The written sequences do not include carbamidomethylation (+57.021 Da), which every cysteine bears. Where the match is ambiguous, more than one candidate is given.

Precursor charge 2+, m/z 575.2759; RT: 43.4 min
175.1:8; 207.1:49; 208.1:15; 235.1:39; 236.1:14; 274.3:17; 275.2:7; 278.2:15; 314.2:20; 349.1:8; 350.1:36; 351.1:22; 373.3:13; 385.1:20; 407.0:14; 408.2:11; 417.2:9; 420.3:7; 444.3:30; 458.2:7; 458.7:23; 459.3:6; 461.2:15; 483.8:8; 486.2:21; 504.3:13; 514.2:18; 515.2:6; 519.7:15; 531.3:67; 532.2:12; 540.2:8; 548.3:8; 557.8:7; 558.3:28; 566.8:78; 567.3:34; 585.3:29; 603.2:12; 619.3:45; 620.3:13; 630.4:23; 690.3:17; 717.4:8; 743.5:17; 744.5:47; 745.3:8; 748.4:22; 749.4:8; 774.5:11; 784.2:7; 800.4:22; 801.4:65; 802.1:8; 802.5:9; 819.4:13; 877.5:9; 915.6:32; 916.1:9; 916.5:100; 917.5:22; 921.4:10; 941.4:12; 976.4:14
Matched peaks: y1 +R = 175.1, y2 +V = 274.3, y3 +V = 373.3, y4 +A = 444.3, y5 +S = 531.3, y7 +PD = 743.5, y8 +G = 800.4, y9 +D = 915.6, y9²⁺ = 458.2, b2 +AY = 235.1, b3 +D = 350.1, b4 +G = 407.0, b5 +P = 504.3, b6 +D = 619.3, b5-H2O = 486.2, a2 = 207.1, y5 13C = 532.2, b6 13C = 620.3
Proposed sequence: AYDGPDSAVVR
Confidence in the match: high, 99%
Lower-ranked matches: n/a
Formula: C49H76N14O18; Error: -7.8 ppm; Explained intensity: 35%; Cleavages seen: 9 of 10; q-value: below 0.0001; From protein: CobW C-terminal domain-containing protein (AB1Y20_000960, A0AB34KC63); Position in protein: 74-84; Organism: Prymnesium parvum; Measured neutral mass: 1148.537 Da

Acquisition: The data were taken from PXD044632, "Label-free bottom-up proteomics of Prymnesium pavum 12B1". The sample material stems from Prymnesium parvum. Sample conditions: strain: 12B1; material: lyophilized cell pellet; extract: tryptic peptides (urea/SDS lysate). Digestion was done with trypsin. Spectra were recorded on Orbitrap Fusion using CID fragmentation. Fragment tolerance: 0.5 m/z.